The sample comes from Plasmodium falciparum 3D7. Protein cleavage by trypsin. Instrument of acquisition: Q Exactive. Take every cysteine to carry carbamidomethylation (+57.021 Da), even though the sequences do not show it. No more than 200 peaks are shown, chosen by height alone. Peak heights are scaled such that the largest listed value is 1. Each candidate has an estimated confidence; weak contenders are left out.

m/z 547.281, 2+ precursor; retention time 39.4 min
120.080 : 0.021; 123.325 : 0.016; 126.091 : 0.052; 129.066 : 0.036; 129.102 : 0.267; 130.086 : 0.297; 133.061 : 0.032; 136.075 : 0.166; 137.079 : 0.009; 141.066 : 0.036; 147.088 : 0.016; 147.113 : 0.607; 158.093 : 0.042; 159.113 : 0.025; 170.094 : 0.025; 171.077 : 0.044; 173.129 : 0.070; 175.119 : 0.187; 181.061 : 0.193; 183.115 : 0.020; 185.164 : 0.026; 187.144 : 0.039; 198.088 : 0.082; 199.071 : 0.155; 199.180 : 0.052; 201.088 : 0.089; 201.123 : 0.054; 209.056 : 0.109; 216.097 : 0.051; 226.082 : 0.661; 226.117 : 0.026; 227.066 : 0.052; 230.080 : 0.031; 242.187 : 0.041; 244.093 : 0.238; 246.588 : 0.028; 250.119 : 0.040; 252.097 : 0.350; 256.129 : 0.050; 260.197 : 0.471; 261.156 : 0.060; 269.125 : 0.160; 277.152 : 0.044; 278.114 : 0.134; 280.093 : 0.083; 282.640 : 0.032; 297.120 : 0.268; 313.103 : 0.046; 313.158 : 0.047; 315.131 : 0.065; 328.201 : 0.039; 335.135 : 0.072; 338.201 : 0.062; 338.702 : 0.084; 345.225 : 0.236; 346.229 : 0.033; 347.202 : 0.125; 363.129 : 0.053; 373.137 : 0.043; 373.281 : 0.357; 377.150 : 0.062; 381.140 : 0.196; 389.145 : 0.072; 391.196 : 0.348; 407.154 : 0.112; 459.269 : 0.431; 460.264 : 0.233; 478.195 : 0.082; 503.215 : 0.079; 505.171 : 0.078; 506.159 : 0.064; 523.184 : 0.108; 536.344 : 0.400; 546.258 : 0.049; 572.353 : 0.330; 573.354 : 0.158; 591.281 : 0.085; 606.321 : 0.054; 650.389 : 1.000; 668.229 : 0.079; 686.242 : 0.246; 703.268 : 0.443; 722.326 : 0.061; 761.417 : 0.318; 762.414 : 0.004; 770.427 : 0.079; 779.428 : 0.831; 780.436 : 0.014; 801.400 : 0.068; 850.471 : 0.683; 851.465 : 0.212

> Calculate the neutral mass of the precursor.
M = (m/z − 1.00728) × 2 = 1092.547 Da.

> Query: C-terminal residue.
K = lysine.

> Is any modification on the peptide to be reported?
No reportable modification.

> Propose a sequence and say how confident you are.
ENAENYLIK 0.99

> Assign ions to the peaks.
129.102 (y1-H2O), 130.086 (y1-NH3), 136.075 (imm(Y)), 137.079 (imm(Y) iso1), 147.113 (y1), 201.088 (internal AE), 216.097 (a2), 226.082 (b2-H2O), 227.066 (b2-NH3), 242.187 (y2-H2O), 244.093 (b2), 250.119 (internal NY-CO), 260.197 (y2), 277.152 (internal YL), 278.114 (internal NY), 297.120 (b3-H2O), 315.131 (b3), 373.281 (y3), 389.145 (internal ENY-H2O), 391.196 (internal NYL), 407.154 (internal ENY), 478.195 (internal AENY), 536.344 (y4), 650.389 (y5), 703.268 (b6-H2O), 761.417 (y6-H2O), 762.414 (y6-H2O iso1), 779.428 (y6), 780.436 (y6 iso1), 850.471 (y7)

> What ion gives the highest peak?
The signal at m/z 650.389 is annotated y5: the last 5 residues (NYLIK), charge 1+.

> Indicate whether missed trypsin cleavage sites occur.
No.

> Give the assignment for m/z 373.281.
The m/z 373.281 peak is y3, meaning the last 3 residues (LIK), charge 1+.

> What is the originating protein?
Erythrocyte binding antigen-175 (PF3D7_0731500, Q8IBE8), residues 392 to 400.